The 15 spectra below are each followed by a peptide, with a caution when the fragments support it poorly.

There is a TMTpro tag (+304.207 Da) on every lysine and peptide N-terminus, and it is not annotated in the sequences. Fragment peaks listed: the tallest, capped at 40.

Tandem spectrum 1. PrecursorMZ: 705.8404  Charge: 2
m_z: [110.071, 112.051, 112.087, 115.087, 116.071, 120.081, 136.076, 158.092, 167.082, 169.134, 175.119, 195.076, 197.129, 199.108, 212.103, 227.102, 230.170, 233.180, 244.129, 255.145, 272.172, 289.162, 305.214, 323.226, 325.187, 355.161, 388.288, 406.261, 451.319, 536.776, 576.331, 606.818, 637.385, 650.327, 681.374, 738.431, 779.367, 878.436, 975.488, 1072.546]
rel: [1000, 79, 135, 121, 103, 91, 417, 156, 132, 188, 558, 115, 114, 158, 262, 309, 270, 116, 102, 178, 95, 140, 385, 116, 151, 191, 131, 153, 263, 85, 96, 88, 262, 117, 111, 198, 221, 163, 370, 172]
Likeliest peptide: unknown

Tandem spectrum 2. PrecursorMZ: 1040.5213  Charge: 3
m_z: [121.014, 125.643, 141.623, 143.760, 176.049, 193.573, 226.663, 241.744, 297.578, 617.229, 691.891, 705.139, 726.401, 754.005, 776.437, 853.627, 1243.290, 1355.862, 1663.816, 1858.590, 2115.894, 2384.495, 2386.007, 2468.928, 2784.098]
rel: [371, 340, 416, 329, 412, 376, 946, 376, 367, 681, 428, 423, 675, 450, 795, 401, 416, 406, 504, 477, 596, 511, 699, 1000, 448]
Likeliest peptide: unassigned

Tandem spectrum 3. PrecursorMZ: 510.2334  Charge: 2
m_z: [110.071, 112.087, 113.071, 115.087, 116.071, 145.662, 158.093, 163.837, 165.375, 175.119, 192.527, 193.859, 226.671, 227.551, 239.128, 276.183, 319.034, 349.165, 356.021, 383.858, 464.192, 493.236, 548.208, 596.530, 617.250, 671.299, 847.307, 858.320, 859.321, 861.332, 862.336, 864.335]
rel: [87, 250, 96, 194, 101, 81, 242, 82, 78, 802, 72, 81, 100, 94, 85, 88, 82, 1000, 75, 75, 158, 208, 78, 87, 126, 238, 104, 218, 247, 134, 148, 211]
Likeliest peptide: no reliable match

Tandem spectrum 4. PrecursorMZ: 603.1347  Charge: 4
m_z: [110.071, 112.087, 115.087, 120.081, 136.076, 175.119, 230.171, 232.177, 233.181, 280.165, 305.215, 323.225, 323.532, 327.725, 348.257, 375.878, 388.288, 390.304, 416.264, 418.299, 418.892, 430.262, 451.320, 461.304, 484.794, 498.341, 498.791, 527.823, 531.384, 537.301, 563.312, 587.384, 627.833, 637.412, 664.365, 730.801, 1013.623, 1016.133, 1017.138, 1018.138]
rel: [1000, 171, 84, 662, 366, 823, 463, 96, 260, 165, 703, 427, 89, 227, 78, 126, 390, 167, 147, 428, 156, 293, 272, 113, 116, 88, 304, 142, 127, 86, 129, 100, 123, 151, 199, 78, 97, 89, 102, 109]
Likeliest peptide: IIMGLDKM[Oxidation]KK
Assignment confidence: unlikely
Alternatives: IIM[Oxidation]GLDKMKK - unlikely
The doubt is over which residue is modified.
What each peak is (top candidate):
305.22  intact tag
390.30  a1
418.30  b1
451.32  y1
531.38  b2
1013.62  y3-17

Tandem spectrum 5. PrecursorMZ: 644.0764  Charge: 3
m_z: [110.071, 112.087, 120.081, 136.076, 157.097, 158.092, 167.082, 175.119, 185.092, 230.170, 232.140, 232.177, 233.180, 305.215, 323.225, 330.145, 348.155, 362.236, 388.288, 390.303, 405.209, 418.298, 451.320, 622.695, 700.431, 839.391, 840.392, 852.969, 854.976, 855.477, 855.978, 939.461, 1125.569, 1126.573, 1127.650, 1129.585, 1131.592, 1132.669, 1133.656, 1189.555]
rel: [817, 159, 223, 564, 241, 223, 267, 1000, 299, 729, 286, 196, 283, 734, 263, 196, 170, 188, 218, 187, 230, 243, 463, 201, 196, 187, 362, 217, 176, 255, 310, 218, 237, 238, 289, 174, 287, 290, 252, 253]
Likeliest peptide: VTVKSENLK
Assignment confidence: unlikely
What each peak is:
305.22  intact tag
451.32  y1

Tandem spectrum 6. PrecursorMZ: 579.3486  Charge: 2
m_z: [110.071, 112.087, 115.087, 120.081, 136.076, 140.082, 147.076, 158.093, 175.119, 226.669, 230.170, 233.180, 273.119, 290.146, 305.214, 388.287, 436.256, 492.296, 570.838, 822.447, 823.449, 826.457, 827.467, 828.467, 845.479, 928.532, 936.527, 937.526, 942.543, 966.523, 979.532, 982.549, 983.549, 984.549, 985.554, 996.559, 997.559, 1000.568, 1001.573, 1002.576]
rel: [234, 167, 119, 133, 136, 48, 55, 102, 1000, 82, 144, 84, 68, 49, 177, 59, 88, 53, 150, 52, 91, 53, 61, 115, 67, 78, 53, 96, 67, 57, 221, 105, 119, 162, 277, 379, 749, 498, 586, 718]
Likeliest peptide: no confident match

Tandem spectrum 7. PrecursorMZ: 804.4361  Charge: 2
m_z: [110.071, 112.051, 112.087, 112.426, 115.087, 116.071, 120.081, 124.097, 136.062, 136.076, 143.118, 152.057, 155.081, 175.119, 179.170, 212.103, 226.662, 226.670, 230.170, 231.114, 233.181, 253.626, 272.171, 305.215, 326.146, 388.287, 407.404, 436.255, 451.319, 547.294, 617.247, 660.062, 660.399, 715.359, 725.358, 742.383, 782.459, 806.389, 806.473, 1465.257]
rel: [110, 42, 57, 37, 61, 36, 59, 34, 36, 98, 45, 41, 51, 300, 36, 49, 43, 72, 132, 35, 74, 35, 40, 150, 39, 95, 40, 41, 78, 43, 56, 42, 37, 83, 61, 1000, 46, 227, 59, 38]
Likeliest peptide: no peptide assigned

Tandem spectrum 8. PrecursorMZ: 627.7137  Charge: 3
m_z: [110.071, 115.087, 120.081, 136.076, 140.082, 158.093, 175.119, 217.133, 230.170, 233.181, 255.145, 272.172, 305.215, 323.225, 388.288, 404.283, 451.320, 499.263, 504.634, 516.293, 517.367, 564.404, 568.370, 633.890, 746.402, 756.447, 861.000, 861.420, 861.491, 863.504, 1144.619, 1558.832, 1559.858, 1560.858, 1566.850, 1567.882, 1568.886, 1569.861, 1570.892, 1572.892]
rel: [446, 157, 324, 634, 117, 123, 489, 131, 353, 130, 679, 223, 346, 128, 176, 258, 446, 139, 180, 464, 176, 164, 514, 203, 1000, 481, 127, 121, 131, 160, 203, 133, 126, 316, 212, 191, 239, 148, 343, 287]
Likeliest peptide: IKGVEEEVLTR
Assignment confidence: possible
Alternatives: KLAVNMVPFPR via the M+1 peak - unlikely
More than one peptide fits the precursor and some of the fragments.
What each peak is (top candidate):
158.09  y1-17
175.12  y1
305.22  intact tag
568.37  b5^2
746.40  y6

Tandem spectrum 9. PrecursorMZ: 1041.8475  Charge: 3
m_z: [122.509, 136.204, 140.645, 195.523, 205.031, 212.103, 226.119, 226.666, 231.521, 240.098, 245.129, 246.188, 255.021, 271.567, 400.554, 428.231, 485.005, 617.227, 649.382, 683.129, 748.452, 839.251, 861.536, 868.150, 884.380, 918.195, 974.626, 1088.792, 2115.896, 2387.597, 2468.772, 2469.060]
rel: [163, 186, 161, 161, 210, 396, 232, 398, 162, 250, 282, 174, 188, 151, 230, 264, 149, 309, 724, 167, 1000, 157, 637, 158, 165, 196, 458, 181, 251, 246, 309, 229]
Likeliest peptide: none found

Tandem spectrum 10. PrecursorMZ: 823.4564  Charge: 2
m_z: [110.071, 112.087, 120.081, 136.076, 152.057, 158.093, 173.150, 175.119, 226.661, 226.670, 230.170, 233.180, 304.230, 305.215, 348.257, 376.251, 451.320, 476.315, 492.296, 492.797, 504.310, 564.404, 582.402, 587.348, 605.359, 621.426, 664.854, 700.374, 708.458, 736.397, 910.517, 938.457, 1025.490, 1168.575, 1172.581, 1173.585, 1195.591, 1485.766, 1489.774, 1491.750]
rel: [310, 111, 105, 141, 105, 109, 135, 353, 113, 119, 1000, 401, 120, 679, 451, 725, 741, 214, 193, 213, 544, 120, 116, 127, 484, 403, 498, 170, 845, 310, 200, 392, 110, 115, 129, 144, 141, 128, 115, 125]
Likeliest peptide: none found

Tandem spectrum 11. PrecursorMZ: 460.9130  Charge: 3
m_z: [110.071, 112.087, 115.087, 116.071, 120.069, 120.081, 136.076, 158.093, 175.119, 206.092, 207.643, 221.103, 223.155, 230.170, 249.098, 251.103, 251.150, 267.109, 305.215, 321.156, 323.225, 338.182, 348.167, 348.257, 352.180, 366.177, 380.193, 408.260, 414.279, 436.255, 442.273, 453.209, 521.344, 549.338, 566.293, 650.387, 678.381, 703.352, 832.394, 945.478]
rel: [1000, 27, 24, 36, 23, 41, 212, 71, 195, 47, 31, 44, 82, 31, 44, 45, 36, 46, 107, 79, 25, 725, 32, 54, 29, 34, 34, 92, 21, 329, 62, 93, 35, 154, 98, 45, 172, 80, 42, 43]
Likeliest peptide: MLEEERNR
Assignment confidence: likely
What each peak is:
112.09  Imm-R-17
158.09  y1-17
175.12  y1
305.22  intact tag
352.18  y5^2
408.26  a1
436.26  b1
521.34  a2
549.34  b2
650.39  a3
678.38  b3
703.35  y5
832.39  y6
945.48  y7

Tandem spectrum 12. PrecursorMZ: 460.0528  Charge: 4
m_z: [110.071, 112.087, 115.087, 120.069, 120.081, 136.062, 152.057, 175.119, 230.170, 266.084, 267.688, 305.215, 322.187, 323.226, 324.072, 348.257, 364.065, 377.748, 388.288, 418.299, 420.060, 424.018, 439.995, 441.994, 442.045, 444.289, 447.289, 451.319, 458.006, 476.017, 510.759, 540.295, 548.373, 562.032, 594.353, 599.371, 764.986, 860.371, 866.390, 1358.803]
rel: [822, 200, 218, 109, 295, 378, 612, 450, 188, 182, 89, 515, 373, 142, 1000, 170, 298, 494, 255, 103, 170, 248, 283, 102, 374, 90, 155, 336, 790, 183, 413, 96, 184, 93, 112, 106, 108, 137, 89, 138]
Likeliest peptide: no reliable match

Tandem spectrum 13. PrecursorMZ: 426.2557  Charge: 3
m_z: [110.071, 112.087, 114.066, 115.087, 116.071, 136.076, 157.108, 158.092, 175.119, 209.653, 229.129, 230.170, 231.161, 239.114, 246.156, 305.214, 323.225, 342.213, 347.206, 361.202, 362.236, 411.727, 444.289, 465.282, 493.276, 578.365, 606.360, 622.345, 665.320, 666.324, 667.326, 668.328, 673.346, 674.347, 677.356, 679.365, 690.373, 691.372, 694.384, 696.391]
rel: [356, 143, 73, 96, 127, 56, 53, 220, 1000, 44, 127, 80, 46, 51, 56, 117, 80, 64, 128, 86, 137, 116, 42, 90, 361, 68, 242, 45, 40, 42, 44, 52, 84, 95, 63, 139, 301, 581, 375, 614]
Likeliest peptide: none found

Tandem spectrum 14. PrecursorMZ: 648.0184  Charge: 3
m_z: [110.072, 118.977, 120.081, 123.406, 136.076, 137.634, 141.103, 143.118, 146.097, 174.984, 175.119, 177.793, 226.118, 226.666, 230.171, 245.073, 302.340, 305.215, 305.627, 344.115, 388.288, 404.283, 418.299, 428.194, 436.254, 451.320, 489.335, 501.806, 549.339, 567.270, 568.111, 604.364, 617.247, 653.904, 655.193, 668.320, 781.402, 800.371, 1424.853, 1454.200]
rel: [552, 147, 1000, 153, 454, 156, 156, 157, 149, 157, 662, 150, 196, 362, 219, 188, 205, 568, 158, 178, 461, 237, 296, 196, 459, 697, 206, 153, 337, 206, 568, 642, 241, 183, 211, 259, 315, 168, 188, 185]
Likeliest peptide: ALDVGSGSGILTACFAR
Assignment confidence: probable
What each peak is:
120.08  Imm-F
175.12  y1
305.22  intact tag
489.34  b2
567.27  y5
604.36  b3
668.32  y6
781.40  y7

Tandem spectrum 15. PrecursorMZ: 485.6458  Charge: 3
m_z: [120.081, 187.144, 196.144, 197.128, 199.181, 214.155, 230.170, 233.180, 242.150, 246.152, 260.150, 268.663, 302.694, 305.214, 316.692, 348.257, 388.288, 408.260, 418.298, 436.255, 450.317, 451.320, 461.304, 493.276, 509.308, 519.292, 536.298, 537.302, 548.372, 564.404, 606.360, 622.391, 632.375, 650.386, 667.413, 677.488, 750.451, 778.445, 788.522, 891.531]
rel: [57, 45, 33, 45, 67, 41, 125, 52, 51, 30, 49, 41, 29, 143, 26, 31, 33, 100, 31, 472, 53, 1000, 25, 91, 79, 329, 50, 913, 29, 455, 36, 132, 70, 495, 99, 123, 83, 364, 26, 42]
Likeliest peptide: MTLQLIK
Assignment confidence: probable
What each peak is:
214.16  internal-LQ-28
242.15  internal-LQ
305.21  intact tag
408.26  a1
436.26  b1
451.32  y1
509.31  a2
519.29  b2-18
537.30  b2
564.40  y2
622.39  a3
632.38  b3-18
650.39  b3
677.49  y3
750.45  a4
778.45  b4
788.52  y4-17
891.53  b5

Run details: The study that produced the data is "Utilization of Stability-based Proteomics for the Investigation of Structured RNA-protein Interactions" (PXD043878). This one is from Homo sapiens. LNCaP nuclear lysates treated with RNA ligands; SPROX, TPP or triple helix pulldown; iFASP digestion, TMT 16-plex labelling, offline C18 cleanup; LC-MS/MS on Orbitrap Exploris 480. Recorded for this sample: strain: LNCaP; material: nuclear lysate. Enzymatic digestion was performed using trypsin. For these measurements the instrument was Orbitrap Exploris 480 and fragmentation was done by HCD.